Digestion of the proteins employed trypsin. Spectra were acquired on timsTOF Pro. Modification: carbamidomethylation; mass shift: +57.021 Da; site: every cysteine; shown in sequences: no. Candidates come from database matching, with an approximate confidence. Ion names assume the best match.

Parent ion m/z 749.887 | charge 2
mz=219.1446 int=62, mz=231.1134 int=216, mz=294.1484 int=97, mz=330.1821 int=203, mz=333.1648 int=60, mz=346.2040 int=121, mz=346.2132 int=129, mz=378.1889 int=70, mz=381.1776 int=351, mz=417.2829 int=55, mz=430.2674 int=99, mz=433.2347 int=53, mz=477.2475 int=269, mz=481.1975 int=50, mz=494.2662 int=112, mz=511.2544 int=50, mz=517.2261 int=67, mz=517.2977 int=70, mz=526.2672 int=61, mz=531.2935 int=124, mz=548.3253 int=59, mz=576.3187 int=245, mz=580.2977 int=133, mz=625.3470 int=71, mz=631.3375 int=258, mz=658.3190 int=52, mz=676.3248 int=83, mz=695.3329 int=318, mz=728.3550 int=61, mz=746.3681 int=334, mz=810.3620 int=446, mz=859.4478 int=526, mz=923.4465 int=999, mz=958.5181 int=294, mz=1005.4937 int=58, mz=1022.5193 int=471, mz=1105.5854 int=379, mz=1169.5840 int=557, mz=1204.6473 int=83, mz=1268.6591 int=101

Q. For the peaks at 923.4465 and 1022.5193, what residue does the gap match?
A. The spacing of 99.0728 matches valine (V), whose residue mass is 99.0684.

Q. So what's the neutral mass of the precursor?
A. First m/z − 1.00728, then × 2: 1497.759 Da.

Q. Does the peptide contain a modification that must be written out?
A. The answer is yes: oxidation on M12.

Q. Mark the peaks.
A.
294.15	y2 +M[Oxidation]K
381.18	y3 +S
494.27	y4 +L
695.33	y6 +NS
810.36	y7 +D
923.45	y8 +I
1022.52	y9 +V
1169.58	y10 +F
1268.66	y11 +V
231.11	b2 +MV
330.18	b3 +V
477.25	b4 +F
576.32	b5 +V
1005.49	b9
430.27	y4-CH4SO
517.30	y5-CH4SO
631.34	y6-CH4SO
746.37	y7-CH4SO
859.45	y8-CH4SO
958.52	y9-CH4SO
1105.59	y10-CH4SO
1204.65	y11-CH4SO
548.33	a5
346.21	internal VVF

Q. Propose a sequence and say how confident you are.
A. MVVFVIDNSLSM[Oxidation]K
Conf.: firm

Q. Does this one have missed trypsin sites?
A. None.

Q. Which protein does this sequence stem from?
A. Inter-alpha-trypsin inhibitor heavy chain H3 (LOC122138862, A0A9R0A8N9, Cyprinus carpio), residues 293 to 305.

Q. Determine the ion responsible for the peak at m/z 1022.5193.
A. The ion at m/z 1022.5193 is y9, corresponding to the last 9 residues (VIDNSLSMK), charge 1+.